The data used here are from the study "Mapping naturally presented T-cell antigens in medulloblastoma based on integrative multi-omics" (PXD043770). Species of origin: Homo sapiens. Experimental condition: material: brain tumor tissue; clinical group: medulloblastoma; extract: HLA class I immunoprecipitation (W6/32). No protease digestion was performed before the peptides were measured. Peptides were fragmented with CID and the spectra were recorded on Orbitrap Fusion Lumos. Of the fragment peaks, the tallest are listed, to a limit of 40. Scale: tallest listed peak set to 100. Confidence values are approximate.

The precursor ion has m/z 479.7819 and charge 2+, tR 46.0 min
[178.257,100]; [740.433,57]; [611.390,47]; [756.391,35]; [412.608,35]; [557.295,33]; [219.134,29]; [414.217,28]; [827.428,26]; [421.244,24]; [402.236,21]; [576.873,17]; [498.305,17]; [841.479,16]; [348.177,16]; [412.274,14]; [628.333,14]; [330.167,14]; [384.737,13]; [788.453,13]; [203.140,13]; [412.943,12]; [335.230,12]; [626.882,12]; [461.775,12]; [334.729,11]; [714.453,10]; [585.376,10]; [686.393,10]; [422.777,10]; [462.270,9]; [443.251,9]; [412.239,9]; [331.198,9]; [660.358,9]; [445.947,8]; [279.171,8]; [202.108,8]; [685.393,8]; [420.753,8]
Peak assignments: y2 +TV at 219.134, y3 +E at 348.177, y6 +QAL at 660.358, y7 +K at 788.453, b5 at 498.305, b6 +L at 611.390, b7 +E at 740.433, b8 +T at 841.479, b8++ at 421.244, y3-H2O at 330.167, y4-H2O at 443.251, b8-H2O++ at 412.239
Sequences that fit:
* GLKQALETV	confident
Precursor mass error: -0.3 ppm | Backbone bonds with an ion: 6 of 8 | Source protein: Cytoplasmic dynein 1 heavy chain 1 (DYNC1H1, Q14204) | Precursor neutral mass: 957.549 Da | Stretches of unproven order: G1-L2, Q4-A5
Apparently also in the isolation window: DEKALAQAL/2 at m/z 479.76, with y2 at 203.140, y3 at 331.198, y4 at 402.236, b5 at 557.295, b6 at 628.333, y7 at 714.453, b7 at 756.391, b8 at 827.428